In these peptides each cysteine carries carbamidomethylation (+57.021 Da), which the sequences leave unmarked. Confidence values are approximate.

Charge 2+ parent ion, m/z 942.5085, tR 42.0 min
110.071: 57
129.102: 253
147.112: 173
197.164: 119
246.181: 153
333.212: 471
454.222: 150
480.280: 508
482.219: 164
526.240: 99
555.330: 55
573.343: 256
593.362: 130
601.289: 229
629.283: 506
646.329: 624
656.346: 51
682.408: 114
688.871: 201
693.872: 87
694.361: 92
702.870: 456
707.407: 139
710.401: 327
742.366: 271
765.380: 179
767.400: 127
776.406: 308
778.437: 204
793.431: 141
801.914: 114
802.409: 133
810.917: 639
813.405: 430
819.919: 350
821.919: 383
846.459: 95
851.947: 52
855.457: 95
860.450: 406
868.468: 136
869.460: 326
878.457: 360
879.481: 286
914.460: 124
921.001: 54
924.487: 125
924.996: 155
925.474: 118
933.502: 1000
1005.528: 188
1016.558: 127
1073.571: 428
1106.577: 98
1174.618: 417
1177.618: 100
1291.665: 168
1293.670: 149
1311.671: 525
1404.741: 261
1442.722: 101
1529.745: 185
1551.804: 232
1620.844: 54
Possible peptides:
* KLLSMHTGHTANIFSVK, 0.99
Modifications: none
Elemental formula: C84H138N24O23S
Mass error: -3.3 ppm
Backbone bonds with an ion: 16 of 16
Taxon: Homo sapiens
Annotation: 110.071 [immonium H] | 129.102 [y1-H2O] | 147.112 [y1] | 246.181 [y2] | 333.212 [y3] | 480.280 [y4] | 555.330 [b5-H2O] | 573.343 [b5] | 593.362 [y5] | 646.329 [b12++] | 656.346 [y12++] | 682.408 [a6] | 693.872 [b13-H2O++] | 694.361 [b13-NH3++] | 702.870 [b13++] | 707.407 [y6] | 710.401 [b6] | 765.380 [y14++] | 767.400 [b14-H2O++] | 776.406 [b14++] | 778.437 [y7] | 793.431 [b7-H2O] | 810.917 [b15-H2O++] | 813.405 [y15-NH3++] | 819.919 [b15++] | 821.919 [y15++] | 860.450 [b16-H2O++] | 868.468 [b8] | 869.460 [b16++] | 878.457 [y16++] | 879.481 [y8] | 933.502 [p-H2O++] | 1005.528 [b9] | 1016.558 [y9] | 1073.571 [y10] | 1106.577 [b10] | 1174.618 [y11] | 1177.618 [b11] | 1291.665 [b12] | 1293.670 [y12-H2O] | 1311.671 [y12] | 1404.741 [b13] | 1442.722 [y13] | 1529.745 [y14] | 1551.804 [b14] | 1620.844 [b15-H2O]

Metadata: organism=Homo sapiens. Digestion was done with trypsin. For these spectra the fragmentation method was HCD.